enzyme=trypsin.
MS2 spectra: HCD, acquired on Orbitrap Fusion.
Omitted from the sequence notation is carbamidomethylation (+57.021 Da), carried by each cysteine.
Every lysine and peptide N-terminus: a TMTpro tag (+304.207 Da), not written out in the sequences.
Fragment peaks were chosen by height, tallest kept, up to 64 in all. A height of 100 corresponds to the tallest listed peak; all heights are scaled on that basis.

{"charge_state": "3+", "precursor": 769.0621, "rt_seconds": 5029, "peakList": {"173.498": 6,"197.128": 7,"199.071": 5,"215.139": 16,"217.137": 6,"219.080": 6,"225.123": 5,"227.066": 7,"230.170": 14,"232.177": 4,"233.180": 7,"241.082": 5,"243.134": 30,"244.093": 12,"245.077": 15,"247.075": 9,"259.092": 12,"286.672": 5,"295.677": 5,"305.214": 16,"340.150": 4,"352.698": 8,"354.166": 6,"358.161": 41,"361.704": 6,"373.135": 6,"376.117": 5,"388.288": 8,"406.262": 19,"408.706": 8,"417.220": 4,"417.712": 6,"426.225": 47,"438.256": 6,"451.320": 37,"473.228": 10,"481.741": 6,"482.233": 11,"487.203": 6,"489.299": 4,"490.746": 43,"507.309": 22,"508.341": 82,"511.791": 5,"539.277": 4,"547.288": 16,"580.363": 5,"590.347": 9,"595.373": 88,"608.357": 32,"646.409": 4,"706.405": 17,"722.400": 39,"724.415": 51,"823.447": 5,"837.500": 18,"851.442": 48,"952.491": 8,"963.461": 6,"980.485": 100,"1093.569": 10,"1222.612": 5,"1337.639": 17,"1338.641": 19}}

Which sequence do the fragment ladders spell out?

A neutral mass of 2304.164 Da follows from the precursor at m/z 769.0621 with charge 3+.

y series, reading in from the C-terminus, initial value water plus a proton (19.018):
y1 451.320: +432.302 = K(+304.21)
y2 508.341: +57.021 = G
y3 595.373: +87.032 = S
y4 724.415: +129.042 = E
y5 837.500: +113.085 = L/I
Last y ion to whole peptide (MH+): 1467.67 = an unresolved gap

b series from the N-terminal end, starting value H+ (1.007):
b1 406.262: +405.255 = T with the terminal +304.21
b2 507.309: +101.047 = T
b3 608.357: +101.048 = T
b4 722.400: +114.043 = N
b5 851.442: +129.042 = E
b6 980.485: +129.043 = E
b7 1093.569: +113.084 = L/I
b8 1222.612: +129.043 = E
b9 1337.639: +115.027 = D

b 1337.639 plus y 837.500 differs from the neutral mass plus two protons by 131.04 = M

Peptide: TTTNEELEDMLESGK | calculated mass: 2304.165 Da. Note that the steps do not separate L from I.

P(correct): 99%
Assigned peaks: 215.139: internal EL-CO | 219.080: internal DM-CO | 225.123: internal EL-H2O | 227.066: internal ED-H2O | 241.082: internal EE-H2O | 243.134: internal EL | 244.093: internal NE | 245.077: internal ED | 247.075: internal DM | 259.092: internal EE | 305.214: intact tag | 340.150: internal LED-H2O | 358.161: internal LED | 373.135: internal NEE | 376.117: internal EDM | 406.262: b1 | 451.320: y1 | 487.203: internal ELED | 489.299: b2-H2O | 507.309: b2 | 508.341: y2 | 580.363: a3 | 590.347: b3-H2O | 595.373: y3 | 608.357: b3 | 706.405: y4-H2O | 722.400: b4 | 724.415: y4 | 823.447: a5 | 837.500: y5 | 851.442: b5 | 952.491: a6 | 963.461: b6-NH3 | 980.485: b6 | 1093.569: b7 | 1222.612: b8 | 1337.639: b9 | 1338.641: b9 isotope